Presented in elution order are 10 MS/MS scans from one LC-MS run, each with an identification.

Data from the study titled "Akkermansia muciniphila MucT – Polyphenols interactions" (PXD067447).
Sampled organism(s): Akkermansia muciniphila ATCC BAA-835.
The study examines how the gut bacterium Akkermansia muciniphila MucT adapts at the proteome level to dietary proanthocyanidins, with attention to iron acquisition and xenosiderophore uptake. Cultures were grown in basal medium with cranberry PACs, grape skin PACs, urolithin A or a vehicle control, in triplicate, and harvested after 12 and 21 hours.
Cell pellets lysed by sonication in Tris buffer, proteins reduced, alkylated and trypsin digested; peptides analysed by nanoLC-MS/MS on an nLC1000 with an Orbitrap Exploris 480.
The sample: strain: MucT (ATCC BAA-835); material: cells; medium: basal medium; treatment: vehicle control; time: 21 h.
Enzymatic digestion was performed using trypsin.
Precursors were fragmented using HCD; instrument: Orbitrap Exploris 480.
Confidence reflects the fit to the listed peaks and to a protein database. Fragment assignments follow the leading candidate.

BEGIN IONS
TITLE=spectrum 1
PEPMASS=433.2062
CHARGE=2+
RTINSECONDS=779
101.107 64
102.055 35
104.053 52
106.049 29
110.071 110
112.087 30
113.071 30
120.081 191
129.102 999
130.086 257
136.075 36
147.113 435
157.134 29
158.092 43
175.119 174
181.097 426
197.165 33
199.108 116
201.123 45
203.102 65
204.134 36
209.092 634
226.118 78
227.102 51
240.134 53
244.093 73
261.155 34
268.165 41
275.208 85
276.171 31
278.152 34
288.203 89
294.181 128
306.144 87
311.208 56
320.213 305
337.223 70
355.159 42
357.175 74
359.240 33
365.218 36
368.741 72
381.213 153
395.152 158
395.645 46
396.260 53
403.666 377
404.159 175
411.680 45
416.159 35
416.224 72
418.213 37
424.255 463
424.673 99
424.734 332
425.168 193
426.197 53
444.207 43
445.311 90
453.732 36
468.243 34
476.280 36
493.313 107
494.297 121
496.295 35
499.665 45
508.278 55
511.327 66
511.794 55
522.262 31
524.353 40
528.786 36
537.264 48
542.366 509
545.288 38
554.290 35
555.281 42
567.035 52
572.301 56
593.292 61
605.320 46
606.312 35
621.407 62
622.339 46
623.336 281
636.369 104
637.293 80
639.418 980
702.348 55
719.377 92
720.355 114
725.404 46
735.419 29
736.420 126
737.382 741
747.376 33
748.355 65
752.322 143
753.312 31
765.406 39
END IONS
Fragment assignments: 101.107: imm. K, 120.081: imm. F, 129.102: y1-H2O, 130.086: y1-NH3, 147.113: y1, 201.123: a2, 261.155: y2, 522.262: y4, 637.293: y5, 752.322: y6
Peptide matches:
* LDDNFNK, 90%
Explained intensity: 18%
Measured neutral mass: 864.398 Da

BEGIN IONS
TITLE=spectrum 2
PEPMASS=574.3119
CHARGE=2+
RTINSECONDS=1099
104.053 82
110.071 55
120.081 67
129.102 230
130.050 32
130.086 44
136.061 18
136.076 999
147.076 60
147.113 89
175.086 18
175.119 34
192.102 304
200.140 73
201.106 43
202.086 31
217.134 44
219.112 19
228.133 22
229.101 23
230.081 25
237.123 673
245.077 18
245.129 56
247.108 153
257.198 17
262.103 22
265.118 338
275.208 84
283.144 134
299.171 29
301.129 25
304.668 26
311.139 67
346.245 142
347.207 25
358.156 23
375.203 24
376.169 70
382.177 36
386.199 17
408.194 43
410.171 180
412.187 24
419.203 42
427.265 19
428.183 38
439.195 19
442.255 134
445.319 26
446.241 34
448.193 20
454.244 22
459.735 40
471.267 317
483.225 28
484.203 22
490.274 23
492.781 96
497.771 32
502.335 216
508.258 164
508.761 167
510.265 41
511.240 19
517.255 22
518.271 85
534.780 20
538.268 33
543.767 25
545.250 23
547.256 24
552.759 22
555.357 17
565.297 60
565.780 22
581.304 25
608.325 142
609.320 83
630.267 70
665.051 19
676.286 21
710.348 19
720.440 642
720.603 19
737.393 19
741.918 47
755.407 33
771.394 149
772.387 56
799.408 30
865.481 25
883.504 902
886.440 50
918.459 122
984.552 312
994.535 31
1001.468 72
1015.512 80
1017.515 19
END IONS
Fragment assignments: 120.081: imm. F, 129.102: y1-H2O, 130.086: y1-NH3, 136.076: imm. Y, 147.113: y1, 200.140: AK internal, 219.112: FA internal, 228.133: AGV internal, 237.123: a2, 247.108: b2-H2O, 257.198: y2-H2O, 265.118: b2, 275.208: y2, 283.144: YF-CO internal, 299.171: AGVA internal, 311.139: YF internal, 346.245: y3, 375.203: FAGV internal, 382.177: YFA internal, 410.171: b3-H2O, 412.187: TYF internal, 428.183: b3, 439.195: YFAG internal, 442.255: y8++, 445.319: y4, 483.225: TYFA internal, 492.781: y9++, 502.335: y5, 720.440: y7, 883.504: y8, 984.552: y9
Peptide matches:
* YTYFAGVAKK, 99%
Explained intensity: 62%
Measured neutral mass: 1146.609 Da
Apparently also in the isolation window: MPFYHPAQR [z=2] - 175.119: y1, 229.101: b2, 376.169: b3, 471.267: y4, 608.325: y5, 771.394: y6, 918.459: y7, 1015.512: y8

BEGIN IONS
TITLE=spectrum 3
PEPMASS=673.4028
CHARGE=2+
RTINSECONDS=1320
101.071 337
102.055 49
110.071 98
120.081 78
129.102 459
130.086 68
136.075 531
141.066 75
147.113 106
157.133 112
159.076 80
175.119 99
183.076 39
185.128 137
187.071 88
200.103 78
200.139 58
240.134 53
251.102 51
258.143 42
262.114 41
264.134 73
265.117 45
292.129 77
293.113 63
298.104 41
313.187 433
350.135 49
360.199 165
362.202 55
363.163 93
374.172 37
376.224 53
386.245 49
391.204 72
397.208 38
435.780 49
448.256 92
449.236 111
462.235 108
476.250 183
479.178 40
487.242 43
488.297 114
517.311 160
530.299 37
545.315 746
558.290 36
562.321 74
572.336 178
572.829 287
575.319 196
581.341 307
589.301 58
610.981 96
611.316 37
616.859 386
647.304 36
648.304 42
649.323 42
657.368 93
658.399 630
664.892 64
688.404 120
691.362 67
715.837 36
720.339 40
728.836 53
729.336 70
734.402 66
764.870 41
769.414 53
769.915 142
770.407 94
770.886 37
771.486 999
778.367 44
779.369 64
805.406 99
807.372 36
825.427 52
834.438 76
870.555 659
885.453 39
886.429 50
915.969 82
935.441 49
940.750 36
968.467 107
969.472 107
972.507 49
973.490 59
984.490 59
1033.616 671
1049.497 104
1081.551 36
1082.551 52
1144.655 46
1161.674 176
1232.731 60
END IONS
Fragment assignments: 101.071: imm. Q, 136.075: imm. Y, 157.133: a2, 175.119: y1, 185.128: b2, 200.103: AQ internal, 264.134: QY-CO internal, 292.129: QY internal, 313.187: b3, 360.199: y4, 376.224: YVL internal, 386.245: y8++, 435.780: y9++, 448.256: a4, 462.235: AQYV internal, 476.250: b4, 488.297: y5, 517.311: y10++, 545.315: y6, 558.290: b5-NH3, 572.829: y11-NH3++, 575.319: b5, 581.341: y11++, 616.859: y12++, 658.399: y7, 664.892: parent-NH3++, 688.404: b6, 771.486: y8, 870.555: y9, 1033.616: y10, 1144.655: y11-NH3, 1161.674: y11
Peptide matches:
* IAQYVLLGKGGAR, 99%
Explained intensity: 63%
Measured neutral mass: 1344.791 Da

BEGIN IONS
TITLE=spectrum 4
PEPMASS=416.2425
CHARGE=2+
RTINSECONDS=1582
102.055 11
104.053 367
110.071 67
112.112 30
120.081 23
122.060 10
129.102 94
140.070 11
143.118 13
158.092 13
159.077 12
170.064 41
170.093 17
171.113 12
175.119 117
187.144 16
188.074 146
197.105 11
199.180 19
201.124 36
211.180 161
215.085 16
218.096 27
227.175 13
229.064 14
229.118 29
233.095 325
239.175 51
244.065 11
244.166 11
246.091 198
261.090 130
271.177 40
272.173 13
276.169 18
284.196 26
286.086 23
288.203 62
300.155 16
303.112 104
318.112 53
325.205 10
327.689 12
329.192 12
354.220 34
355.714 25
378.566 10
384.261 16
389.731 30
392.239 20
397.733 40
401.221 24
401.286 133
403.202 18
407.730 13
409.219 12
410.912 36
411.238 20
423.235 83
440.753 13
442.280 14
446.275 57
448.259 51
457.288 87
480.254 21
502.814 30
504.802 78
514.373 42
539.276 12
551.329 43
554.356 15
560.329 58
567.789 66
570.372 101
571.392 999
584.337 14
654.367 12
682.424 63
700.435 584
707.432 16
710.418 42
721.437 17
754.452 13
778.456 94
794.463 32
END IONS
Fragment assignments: 102.055: imm. E, 104.053: imm. M, 143.118: GL-CO internal, 158.092: y1-NH3, 171.113: GL internal, 175.119: y1, 199.180: LI-CO internal, 227.175: LI internal, 233.095: a2, 261.090: b2, 271.177: y2-NH3, 284.196: GLI internal, 288.203: y2, 300.155: EGL internal, 318.112: b3, 384.261: y3-NH3, 401.286: y3, 407.730: parent-NH3++, 514.373: y4, 571.392: y5, 682.424: y6-H2O, 700.435: y6
Peptide matches:
* MEGLILR, 95%
* MEGILLR, 5%
Explained intensity: 56%
Measured neutral mass: 830.470 Da

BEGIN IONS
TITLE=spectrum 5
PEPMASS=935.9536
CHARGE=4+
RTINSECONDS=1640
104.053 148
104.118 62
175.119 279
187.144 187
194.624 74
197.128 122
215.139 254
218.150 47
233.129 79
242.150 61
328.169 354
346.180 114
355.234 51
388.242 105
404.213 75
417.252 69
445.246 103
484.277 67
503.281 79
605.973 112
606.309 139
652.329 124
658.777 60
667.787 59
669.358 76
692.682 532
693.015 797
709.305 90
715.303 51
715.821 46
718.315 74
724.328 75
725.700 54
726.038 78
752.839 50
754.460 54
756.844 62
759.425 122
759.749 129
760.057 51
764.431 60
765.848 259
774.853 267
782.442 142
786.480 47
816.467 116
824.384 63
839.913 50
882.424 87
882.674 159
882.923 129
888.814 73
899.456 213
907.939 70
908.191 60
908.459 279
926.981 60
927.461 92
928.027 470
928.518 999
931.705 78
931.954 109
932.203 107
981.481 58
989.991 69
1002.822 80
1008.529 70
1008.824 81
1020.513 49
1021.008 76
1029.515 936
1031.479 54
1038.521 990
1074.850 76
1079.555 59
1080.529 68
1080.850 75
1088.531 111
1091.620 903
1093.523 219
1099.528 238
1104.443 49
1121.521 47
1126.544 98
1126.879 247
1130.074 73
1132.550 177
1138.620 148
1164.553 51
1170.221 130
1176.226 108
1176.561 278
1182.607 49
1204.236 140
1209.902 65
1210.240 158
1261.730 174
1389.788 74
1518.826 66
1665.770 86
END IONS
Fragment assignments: 104.053: imm. M, 175.119: y1, 187.144: a2, 194.624: y3++, 197.128: b2-H2O, 215.139: b2, 328.169: b3-H2O, 346.180: b3, 388.242: y3, 417.252: a4, 445.246: b4, 605.973: y16+++, 606.309: y16+++ 13C, 692.682: y18+++, 693.015: y18+++ 13C, 724.328: b14-H2O++, 725.700: y19+++, 726.038: y19+++ 13C, 774.853: b15-H2O++, 824.384: b16-H2O++, 882.424: y32++++, 882.674: y32++++ 13C, 882.923: y32++++ 13C2, 899.456: y16-H2O++, 908.459: y16++, 927.461: y25+++, 931.705: parent-NH3++++, 931.954: parent-NH3++++ 13C, 932.203: parent-NH3++++ 13C2, 981.481: y17-NH3++, 989.991: y17++, 1029.515: y18-H2O++, 1038.521: y18++, 1079.555: y19-NH3++, 1080.529: y29+++, 1099.528: y30+++, 1130.074: y20-NH3++, 1132.550: y31+++, 1176.226: y32+++, 1176.561: y32+++ 13C, 1209.902: y33+++, 1210.240: y33+++ 13C, 1665.770: b16
Peptide matches:
* ITMVGTDSRDNSSTTVPYPEGSTRIEAVSWDGRR, 90%
Explained intensity: 55%
Measured neutral mass: 3739.785 Da

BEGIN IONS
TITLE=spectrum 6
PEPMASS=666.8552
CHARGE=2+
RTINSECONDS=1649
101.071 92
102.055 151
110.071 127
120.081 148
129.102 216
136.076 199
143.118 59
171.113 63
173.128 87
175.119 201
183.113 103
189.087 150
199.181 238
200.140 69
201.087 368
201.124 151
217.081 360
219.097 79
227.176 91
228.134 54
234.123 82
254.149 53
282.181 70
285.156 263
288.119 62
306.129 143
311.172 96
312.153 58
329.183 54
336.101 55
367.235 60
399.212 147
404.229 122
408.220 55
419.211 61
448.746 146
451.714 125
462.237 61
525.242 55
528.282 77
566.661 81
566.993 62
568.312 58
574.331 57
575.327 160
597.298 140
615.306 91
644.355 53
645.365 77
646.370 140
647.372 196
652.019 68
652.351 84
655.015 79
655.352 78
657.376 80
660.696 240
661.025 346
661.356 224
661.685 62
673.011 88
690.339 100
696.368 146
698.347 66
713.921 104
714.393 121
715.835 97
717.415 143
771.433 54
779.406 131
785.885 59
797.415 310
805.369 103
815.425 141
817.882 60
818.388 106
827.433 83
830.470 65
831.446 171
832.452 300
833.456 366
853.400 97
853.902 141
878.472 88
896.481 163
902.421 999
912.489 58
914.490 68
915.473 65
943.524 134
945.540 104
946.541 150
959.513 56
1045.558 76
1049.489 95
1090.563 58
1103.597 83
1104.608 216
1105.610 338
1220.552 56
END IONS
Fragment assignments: 101.071: imm. Q, 102.055: imm. E, 173.128: a2, 183.113: b2-H2O, 201.087: y2-H2O, 201.124: b2, 219.097: y2, 288.119: y3-H2O, 306.129: y3, 311.172: b3-H2O, 312.153: b3-NH3, 329.183: b3, 419.211: y4, 597.298: b7-H2O, 615.306: b7, 696.368: b8-H2O, 797.415: b9-H2O, 815.425: b9, 896.481: b10-H2O, 914.490: b10, 915.473: y10-H2O
Peptide matches:
* VTQAGGTVTVLSEA, 99%
Explained intensity: 20%
Measured neutral mass: 1331.696 Da
Apparently also in the isolation window: LGNFPDDITADR [z=2] - 171.113: b2, 175.119: y1, 285.156: b3, 690.339: y6, 805.369: y7, 902.421: y8, 1049.489: y9, 1220.552: y11

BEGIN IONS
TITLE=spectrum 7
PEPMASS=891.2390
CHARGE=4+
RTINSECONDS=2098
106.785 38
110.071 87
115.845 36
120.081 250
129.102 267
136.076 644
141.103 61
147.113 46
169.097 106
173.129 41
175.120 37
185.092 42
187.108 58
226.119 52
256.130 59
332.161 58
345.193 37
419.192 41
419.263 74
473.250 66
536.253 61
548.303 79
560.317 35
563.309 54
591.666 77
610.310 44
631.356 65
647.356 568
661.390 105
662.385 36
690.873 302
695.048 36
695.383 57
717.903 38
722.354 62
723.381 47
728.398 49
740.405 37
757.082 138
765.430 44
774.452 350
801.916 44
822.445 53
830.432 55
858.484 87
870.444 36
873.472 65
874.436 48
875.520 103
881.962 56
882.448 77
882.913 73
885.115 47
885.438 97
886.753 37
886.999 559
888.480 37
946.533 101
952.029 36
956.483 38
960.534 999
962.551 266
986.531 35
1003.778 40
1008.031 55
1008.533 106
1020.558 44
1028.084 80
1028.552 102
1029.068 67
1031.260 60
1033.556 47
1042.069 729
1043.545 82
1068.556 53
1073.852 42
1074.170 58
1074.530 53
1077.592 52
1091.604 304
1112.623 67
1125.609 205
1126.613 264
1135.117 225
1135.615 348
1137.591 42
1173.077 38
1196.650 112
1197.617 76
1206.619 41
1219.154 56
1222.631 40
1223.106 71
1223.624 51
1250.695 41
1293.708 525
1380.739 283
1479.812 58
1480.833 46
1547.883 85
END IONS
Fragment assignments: 110.071: imm. H, 120.081: imm. F, 129.102: y1-H2O, 136.076: imm. Y, 141.103: PA-CO internal, 147.113: y1, 169.097: PA internal, 185.092: SP internal, 187.108: VS internal, 226.119: PAG internal, 256.130: SPA internal, 332.161: PAY internal, 419.192: SPAY internal, 419.263: y4, 473.250: b4, 536.253: PAGFY internal, 548.303: y5, 563.309: y10++, 591.666: b16+++, 610.310: b5, 647.356: y12++, 661.390: y6, 690.873: y13++, 695.048: b18+++, 695.383: b18+++ 13C, 717.903: b12++, 740.405: y14++, 757.082: b20+++, 765.430: b13-H2O++, 774.452: b13++, 858.484: b15++, 875.520: y8, 886.999: b16++, 952.029: b17-NH3++, 960.534: b17++, 962.551: y9, 1008.031: y19++, 1008.533: y19++ 13C, 1033.556: b18-NH3++, 1042.069: b18++, 1091.604: b19++, 1125.609: y10, 1126.613: b20-NH3++, 1135.117: b20++, 1135.615: b20++ 13C, 1196.650: y11, 1219.154: b22++, 1293.708: y12, 1380.739: y13, 1479.812: y14, 1547.883: b13
Peptide matches:
* TGKWHLVNRLQTLPAGFYVSPAYSTLLEGSKK, 99%
Explained intensity: 78%
Measured neutral mass: 3560.927 Da

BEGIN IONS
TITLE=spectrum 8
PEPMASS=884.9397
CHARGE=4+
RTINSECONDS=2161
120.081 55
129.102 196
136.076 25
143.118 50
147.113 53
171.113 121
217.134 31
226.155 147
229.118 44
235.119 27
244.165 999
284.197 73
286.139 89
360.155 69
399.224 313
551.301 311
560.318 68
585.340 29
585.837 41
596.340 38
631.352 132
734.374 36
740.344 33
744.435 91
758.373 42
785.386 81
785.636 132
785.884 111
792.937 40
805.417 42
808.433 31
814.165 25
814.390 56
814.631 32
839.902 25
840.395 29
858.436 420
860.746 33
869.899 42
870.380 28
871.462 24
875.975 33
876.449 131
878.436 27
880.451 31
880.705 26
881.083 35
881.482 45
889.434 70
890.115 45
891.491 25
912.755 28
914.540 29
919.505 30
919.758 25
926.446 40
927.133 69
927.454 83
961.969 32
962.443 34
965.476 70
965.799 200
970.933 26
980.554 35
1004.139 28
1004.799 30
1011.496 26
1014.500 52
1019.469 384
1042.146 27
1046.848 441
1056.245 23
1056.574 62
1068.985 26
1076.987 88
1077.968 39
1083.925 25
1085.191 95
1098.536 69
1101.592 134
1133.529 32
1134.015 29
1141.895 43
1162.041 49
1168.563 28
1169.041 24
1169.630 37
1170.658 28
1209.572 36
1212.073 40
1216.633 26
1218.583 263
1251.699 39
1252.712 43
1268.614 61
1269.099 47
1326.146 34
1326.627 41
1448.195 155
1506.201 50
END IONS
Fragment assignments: 120.081: imm. F, 129.102: y1-H2O, 143.118: a2, 147.113: y1, 171.113: b2, 226.155: y2-H2O, 229.118: LD internal, 244.165: y2, 284.197: b3, 286.139: GLD internal, 360.155: DPF internal, 399.224: b4, 551.301: y10++, 596.340: PKAAEV internal, 734.374: y6, 758.373: b7, 805.417: y7, 858.436: y8-H2O, 871.462: b8, 876.449: y8, 880.451: parent-H2O++++, 880.705: parent-H2O++++ 13C, 889.434: y24+++, 927.133: y25+++, 965.476: y26+++, 1014.500: y27+++, 1046.848: y28+++, 1068.985: b19++, 1085.191: y29+++, 1098.536: b30+++, 1101.592: y10, 1141.895: y31+++, 1209.572: b22-H2O++, 1216.633: y11, 1218.583: b22++
Peptide matches:
* LGLDPFDLSGETHRMHAMQLADPKAAEVFDPK, 99%
Explained intensity: 58%
Measured neutral mass: 3535.730 Da

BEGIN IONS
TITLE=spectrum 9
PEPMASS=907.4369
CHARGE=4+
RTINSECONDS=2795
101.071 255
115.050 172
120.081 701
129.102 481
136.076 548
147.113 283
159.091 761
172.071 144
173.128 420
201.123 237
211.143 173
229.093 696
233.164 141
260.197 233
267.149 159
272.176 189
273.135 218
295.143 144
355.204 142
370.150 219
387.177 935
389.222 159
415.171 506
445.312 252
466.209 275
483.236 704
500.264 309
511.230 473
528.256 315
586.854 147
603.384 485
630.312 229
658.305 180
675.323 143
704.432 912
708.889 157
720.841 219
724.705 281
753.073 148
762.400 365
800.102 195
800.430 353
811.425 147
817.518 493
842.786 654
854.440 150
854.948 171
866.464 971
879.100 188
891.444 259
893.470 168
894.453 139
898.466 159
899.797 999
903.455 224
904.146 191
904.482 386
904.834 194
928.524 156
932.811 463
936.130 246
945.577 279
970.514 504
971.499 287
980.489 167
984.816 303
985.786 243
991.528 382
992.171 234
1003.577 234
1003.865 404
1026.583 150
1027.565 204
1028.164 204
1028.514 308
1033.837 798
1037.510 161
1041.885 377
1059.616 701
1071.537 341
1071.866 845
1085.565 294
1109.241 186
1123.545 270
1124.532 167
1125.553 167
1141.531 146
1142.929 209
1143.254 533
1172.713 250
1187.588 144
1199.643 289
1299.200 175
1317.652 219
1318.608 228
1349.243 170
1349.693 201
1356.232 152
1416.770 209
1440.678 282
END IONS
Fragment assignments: 101.071: imm. Q, 115.050: b2, 120.081: imm. F, 129.102: y1-H2O, 136.076: imm. Y, 147.113: y1, 159.091: imm. W, 229.093: b3, 260.197: y2, 387.177: a4, 389.222: PYK internal, 415.171: b4, 445.312: y4, 466.209: FFGN internal, 500.264: a5, 511.230: b5-NH3, 528.256: b5, 586.854: y11++, 603.384: y6, 658.305: b6-NH3, 675.323: b6, 704.432: y7, 708.889: y13++, 817.518: y8, 854.948: y15++, 945.577: y9, 984.816: y26+++, 1033.837: y27+++, 1037.510: y18++, 1059.616: y10, 1071.537: y28+++, 1071.866: y28+++ 13C, 1123.545: y20++, 1172.713: y11, 1187.588: y21++, 1317.652: y23++, 1416.770: y13
Peptide matches:
* GGNWLFFGNPYKATDFCYEDELNQLTGTGKLK, 99%
Explained intensity: 46%
Measured neutral mass: 3625.718 Da

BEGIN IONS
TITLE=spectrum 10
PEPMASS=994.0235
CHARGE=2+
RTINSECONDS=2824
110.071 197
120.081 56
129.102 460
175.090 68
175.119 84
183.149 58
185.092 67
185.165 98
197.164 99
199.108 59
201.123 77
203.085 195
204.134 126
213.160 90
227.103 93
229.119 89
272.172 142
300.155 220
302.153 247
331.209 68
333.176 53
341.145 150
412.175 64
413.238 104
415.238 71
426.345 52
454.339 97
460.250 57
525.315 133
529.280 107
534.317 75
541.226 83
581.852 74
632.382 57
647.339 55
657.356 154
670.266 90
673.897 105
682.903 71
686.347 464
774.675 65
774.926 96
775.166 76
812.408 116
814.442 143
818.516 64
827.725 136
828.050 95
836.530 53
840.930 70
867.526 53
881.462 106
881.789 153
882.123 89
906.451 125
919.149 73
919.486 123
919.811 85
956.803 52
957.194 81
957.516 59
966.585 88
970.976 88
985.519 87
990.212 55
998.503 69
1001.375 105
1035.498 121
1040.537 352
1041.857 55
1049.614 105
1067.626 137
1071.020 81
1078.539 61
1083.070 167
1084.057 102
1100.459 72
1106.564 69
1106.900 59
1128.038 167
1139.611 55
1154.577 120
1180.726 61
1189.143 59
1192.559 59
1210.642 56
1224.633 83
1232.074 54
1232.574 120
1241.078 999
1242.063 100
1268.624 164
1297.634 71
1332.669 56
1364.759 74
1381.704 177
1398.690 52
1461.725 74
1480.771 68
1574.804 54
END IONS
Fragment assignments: 129.102: y1-H2O, 201.123: a2, 204.134: y2, 229.119: b2, 300.155: b3, 333.176: y3, 413.238: b4, 647.339: y7, 957.516: y10-H2O, 985.519: parent-NH3++, 1332.669: y13, 1461.725: y14, 1574.804: y15
Peptide matches:
* DLALLEDLERTAGGSLEGK, 90%
Explained intensity: 13%
Measured neutral mass: 1986.032 Da
Apparently also in the isolation window: MAVLNPLKVTITTLPENAEEMAEVLNNPEKPEEGVR [z=4] - 175.119: y1, 203.085: b2, 302.153: b3, 331.209: y3, 415.238: b4, 460.250: y4, 529.280: b5, 686.347: y6, 814.442: y7, 966.585: b9, 1040.537: y9, 1067.626: b10, 1154.577: y10, 1268.624: y11, 1381.704: y12, 1480.771: y13